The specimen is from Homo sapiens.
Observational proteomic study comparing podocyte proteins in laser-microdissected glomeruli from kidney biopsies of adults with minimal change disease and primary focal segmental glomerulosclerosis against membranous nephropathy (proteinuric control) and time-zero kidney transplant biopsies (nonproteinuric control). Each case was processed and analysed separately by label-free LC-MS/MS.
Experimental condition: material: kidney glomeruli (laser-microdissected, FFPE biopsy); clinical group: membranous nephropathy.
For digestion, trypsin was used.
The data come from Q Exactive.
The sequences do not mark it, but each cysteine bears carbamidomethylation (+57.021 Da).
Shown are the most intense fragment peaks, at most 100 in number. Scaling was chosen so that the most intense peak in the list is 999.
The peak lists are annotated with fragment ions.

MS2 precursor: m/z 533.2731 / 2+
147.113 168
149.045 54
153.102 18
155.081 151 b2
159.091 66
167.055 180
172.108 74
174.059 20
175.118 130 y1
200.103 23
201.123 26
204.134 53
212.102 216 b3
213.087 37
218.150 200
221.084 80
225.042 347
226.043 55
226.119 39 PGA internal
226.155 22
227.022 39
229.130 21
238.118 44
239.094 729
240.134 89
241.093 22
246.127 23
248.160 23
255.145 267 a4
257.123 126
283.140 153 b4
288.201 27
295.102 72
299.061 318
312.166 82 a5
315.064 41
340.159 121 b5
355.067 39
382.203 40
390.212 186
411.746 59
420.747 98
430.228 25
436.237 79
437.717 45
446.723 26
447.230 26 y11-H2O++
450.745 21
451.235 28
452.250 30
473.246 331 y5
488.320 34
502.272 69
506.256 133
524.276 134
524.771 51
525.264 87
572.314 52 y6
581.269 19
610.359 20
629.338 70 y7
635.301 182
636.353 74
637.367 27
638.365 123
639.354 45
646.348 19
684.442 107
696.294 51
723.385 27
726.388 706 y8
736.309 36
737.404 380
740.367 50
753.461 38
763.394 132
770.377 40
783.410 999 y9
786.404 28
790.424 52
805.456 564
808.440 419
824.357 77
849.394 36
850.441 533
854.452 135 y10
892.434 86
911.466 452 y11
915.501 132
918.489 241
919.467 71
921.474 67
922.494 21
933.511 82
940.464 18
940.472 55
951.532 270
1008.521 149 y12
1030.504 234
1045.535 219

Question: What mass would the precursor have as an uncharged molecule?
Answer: 1064.532 Da, found by subtracting 1.00728 from the m/z and multiplying the difference by 2.

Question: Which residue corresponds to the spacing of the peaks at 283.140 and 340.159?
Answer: A difference of 57.019 is observed; it matches glycine (G), residue mass 57.021.

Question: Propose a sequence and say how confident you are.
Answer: GPGAGPGVGGPSR
Assignment confidence: very strong

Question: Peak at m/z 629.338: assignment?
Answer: That's y7 at m/z 629.338, in other words the last 7 residues (GVGGPSR), charge 1+.

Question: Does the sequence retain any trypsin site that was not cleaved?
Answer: Zero missed sites.

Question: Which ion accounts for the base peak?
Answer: m/z 783.410 represents y9, namely the last 9 residues (GPGVGGPSR), charge 1+.